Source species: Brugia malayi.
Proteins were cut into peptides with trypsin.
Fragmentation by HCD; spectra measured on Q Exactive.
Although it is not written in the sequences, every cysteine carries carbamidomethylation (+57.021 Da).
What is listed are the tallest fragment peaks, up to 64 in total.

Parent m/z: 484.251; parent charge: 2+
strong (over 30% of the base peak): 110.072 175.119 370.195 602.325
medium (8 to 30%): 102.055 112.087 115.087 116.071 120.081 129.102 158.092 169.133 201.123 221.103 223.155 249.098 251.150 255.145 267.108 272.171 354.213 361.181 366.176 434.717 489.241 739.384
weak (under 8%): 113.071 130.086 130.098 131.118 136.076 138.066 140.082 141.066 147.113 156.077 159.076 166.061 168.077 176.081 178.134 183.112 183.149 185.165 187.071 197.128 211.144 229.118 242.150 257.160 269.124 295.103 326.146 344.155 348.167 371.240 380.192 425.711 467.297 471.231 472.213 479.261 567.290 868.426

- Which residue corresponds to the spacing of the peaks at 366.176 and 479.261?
  With a residue mass of 113.084, leucine or isoleucine (L/I) matches the gap of 113.085.

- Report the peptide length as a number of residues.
  The peptide is 8 residues long.

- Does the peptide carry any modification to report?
  Modifications to report: none.

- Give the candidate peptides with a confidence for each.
  * VEHLQGER | very strong

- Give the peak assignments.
  102.055 = imm E, 110.072 = imm H, 112.087 = imm R-NH3, 158.092 = y(1)-NH3, 159.076 = GE-CO internal, 175.119 = y(1), 187.071 = GE internal, 201.123 = a(2), 223.155 = HL-CO internal, 229.118 = b(2), 242.150 = LQ internal, 249.098 = EH-H2O internal, 251.150 = HL internal, 267.108 = EH internal, 344.155 = y(3)-NH3, 348.167 = b(3)-H2O, 361.181 = y(3), 366.176 = b(3), 370.195 = y(6)^2, 380.192 = EHL internal, 425.711 = y(7)-H2O^2, 434.717 = y(7)^2, 471.231 = y(4)-H2O, 472.213 = y(4)-NH3, 479.261 = b(4), 489.241 = y(4), 602.325 = y(5), 739.384 = y(6), 868.426 = y(7)

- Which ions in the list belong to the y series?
  y1, y3, y4, y5, y6 and y7.

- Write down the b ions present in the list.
  b2, b3 and b4.

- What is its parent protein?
  NADH dehydrogenase [ubiquinone] 1 beta subcomplex subunit 5, mitochondrial (Bm2385, A0A0H5S340), residues 133 to 140.